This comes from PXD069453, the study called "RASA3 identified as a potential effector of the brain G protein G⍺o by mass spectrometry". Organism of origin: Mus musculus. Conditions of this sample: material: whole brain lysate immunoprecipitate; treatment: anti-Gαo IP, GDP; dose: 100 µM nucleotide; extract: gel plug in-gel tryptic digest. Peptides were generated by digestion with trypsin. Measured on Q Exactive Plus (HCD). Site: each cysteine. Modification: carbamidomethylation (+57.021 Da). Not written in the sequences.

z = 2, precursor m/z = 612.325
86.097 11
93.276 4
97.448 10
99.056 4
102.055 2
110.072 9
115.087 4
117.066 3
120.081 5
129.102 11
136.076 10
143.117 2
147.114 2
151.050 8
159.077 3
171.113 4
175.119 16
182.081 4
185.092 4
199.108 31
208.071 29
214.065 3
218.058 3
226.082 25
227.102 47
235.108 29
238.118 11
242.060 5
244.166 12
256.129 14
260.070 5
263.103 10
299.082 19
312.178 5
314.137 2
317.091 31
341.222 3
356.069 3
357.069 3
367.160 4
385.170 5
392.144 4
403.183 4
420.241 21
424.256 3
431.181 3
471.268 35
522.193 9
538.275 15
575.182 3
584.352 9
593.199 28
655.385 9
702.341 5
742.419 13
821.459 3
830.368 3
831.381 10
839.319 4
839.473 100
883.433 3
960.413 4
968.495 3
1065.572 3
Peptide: ASPEPSALPAQR
Probability: 99%
Lower-ranked matches: nothing close
Modified residues: none
Share of listed intensity explained: 37%
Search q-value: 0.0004
Protein match: Membrane-associated phosphatidylinositol transfer protein 1 (Pitpnm1, O35954)
Species: Mus musculus
Residues whose order the peaks leave open: A1-S2, P9-Q11
Peak labels: 86.097 (immonium L/I), 102.055 (immonium E), 159.077 (b2), 175.119 (y1), 238.118 (b3-H2O), 256.129 (b3), 314.137 (internal-SPE), 367.160 (b4-H2O), 385.170 (b4), 420.241 (y8^2+), 471.268 (y4), 584.352 (y5), 655.385 (y6), 742.419 (y7), 821.459 (y8-H2O), 839.473 (y8), 1065.572 (y10)